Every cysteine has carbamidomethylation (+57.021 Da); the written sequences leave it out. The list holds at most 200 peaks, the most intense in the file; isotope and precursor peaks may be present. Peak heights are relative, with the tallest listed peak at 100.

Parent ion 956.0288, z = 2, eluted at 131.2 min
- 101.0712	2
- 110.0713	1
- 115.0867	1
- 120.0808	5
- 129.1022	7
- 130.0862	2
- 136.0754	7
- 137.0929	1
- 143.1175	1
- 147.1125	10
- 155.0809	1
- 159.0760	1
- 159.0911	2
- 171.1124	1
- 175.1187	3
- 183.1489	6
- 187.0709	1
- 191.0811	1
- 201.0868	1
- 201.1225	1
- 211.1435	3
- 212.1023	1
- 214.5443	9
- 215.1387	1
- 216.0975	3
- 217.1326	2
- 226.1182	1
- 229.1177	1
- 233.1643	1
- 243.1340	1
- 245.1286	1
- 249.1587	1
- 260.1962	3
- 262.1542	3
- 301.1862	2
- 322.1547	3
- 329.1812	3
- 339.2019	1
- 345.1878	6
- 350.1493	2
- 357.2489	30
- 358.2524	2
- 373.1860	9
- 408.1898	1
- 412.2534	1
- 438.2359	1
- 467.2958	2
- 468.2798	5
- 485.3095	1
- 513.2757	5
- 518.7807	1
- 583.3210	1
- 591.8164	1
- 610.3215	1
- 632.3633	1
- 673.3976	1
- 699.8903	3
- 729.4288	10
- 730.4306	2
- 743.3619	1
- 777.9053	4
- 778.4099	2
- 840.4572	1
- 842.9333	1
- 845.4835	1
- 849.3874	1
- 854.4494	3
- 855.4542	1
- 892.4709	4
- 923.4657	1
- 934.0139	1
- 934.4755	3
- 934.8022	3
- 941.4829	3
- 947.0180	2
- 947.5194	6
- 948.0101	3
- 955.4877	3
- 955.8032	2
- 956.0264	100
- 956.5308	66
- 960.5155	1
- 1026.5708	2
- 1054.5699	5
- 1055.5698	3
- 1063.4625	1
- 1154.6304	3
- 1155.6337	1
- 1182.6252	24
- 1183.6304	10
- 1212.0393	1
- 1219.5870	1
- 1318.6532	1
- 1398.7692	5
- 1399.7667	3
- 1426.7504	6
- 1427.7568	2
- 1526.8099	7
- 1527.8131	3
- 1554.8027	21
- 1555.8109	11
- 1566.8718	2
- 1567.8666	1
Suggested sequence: TSRPAPPFSIQPFQPIK
Conf.: confident
Mods: none | Elemental formula: C90H139N23O23 | Calculated mass: 1910.0414 Da | Error: +0.9 ppm | Intensity explained: 84% | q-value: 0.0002 | Neutral mass: 1910.043 Da
Peaks accounted for:
956.03 prec²⁺
956.53 prec²⁺ isotope
357.25 y3
1182.63 b11
1554.80 b14
1555.81 b14 isotope
729.43 y6
147.11 y1
1183.63 b11 isotope
373.19 QPF internal
1526.81 a14
129.10 y1-H2O
345.19 b3
1426.75 b13
183.15 PI-CO internal
947.52 prec-NH3²⁺
1398.77 y12
1054.57 b10
468.28 y4-NH3
120.08 imm F
513.28 b5
777.91 b14²⁺
1154.63 a11
941.48 b9
1399.77 y12 isotope
211.14 PI internal
1055.57 b10 isotope
854.45 b8
1527.81 a14 isotope
699.89 y12²⁺
329.18 SIQ internal
260.20 y2
1566.87 y14
130.09 y1-NH3
730.43 y6 isotope
947.02 prec-H2O²⁺
101.07 imm Q
358.25 y3 isotope
778.41 b14²⁺ isotope
467.30 y4-H2O
1026.57 a10
1427.76 b13 isotope
217.13 PF-CO internal
1567.87 y14 isotope
1155.63 a11 isotope
923.47 b9-H2O
840.46 y7-NH3
245.13 PF internal
485.31 y4
591.82 b11²⁺
518.78 b10-H2O²⁺
339.20 IQP internal
583.32 PFQPI internal
855.45 b8 isotope
201.12 SI internal
226.12 QP internal

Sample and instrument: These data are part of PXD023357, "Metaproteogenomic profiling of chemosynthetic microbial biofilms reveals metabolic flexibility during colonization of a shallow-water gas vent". Experimental condition: organism: microbial mat metagenome (Epsilon- and Gammaproteobacteria); material: filamentous microbial biofilm; setting: shallow-water marine gas vent, about 3 m depth; extract: total protein, Laemmli buffer and urea, in-gel trypsin digest; method: label-free nanoLC-MS/MS, C18, Q Exactive HF, data-dependent acquisition. Enzymatic digestion was performed using trypsin.